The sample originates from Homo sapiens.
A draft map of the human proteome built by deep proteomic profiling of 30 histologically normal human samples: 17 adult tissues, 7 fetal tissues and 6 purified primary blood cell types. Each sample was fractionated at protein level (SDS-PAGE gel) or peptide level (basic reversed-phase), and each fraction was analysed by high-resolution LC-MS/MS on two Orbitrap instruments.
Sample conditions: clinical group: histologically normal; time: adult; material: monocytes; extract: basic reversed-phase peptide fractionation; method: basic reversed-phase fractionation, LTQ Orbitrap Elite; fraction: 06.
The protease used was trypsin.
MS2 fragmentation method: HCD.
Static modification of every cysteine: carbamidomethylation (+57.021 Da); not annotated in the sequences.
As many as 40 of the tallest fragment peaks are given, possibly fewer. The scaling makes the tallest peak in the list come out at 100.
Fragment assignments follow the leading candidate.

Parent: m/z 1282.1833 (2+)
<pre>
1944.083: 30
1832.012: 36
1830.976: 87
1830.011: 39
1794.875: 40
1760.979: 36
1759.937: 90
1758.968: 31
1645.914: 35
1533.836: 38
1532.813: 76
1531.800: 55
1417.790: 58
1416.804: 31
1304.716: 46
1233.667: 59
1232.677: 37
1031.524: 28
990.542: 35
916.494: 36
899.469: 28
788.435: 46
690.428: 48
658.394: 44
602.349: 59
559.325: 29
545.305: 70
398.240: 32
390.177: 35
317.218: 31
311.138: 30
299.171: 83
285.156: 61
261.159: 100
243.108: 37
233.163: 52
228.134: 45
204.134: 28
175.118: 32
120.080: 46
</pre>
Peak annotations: 120.080 is imm. F | 175.118 is y1 | 690.428 is y6 | 788.435 is y7-NH3 | 990.542 is y9 | 1232.677 is y11 | 1416.804 is y13 | 1531.800 is y14 | 1532.813 is y14 isotope | 1758.968 is y16 | 1830.011 is y17
Putative peptide: VNTFSALANIDLALEQGDALALFR isolated at M+1
Assignment confidence: 0.80
Close rivals: VNTFSALAN[+0.9840]IDLALEQGDALALFR (confidence 0.10)
Either deamidation, or the instrument picked a heavier isotope.
Protein: Ras GTPase-activating-like protein IQGAP1 (IQGAP1, P46940); Position in protein: 303-326; Organism: Homo sapiens; Neutral mass: 2562.352 Da (M+1 peak)
Further peaks fit a co-eluting peptide: IFVQGIIWDINSFDQWGVELGK/2 at m/z 1282.66, with 204.134 is y2 | 317.218 is y3 | 658.394 is b6 | 916.494 is y8 | 1031.524 is y9